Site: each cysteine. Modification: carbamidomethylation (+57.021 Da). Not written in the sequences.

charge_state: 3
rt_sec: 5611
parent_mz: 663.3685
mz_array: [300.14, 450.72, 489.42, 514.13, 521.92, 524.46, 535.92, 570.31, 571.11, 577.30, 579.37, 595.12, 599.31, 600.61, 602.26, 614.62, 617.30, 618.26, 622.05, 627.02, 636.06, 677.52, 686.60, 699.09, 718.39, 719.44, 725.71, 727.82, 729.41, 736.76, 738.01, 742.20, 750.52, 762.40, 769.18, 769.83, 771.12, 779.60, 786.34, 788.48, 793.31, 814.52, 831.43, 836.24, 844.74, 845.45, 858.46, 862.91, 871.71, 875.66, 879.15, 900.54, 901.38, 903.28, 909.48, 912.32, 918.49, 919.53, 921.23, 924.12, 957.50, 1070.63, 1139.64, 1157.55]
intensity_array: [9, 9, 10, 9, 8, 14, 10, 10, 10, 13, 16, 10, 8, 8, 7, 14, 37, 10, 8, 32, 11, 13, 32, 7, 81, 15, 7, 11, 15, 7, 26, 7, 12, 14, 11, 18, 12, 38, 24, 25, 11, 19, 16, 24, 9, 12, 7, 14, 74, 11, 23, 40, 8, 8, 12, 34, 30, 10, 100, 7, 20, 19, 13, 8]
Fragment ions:
  300.14 b3+
  535.92 b10++
  570.31 b11-H2O++
  579.37 b11++
  599.31 y6-H2O+
  617.30 y6+
  618.26 y6+ M+1
  627.02 b12-H2O++
  636.06 b12++
  677.52 b13-H2O++
  686.60 b13++
  718.39 y7+
  719.44 y7+ M+1
  738.01 y14++
  750.52 b14++
  779.60 y15-H2O++
  788.48 y15++
  814.52 b16++ or y8-NH3+
  831.43 y8+
  845.45 y16++
  871.71 b17++
  909.48 y17++
  918.49 y9+
  919.53 y9+ M+1
  921.23 b18++
  957.50 b9+
  1070.63 b10+
  1139.64 b11-H2O+
  1157.55 b11+
Plausible peptides:
* GIEITSDKLLSLTKAGNVE - 99%
Share of listed intensity explained: 62%; Bond coverage: 12 of 18; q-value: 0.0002; Protein: Large ribosomal subunit protein P1C (rpp103, Q9UU78); Position in protein: 19-37; Species: Schizosaccharomyces pombe; Stretches of unproven order: G1-I2, S6-L9, A15-N17

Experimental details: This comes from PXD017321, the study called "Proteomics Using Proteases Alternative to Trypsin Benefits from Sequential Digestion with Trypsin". The sample is from Schizosaccharomyces pombe OY26. Sample details: strain: oy26; material: whole cell lysate; extract: in-gel digest with GluC. Protein cleavage by Glu-C. Spectra were acquired by CID fragmentation; the instrument was LTQ Orbitrap Elite. The fragment scans are low resolution (about ±0.5 m/z).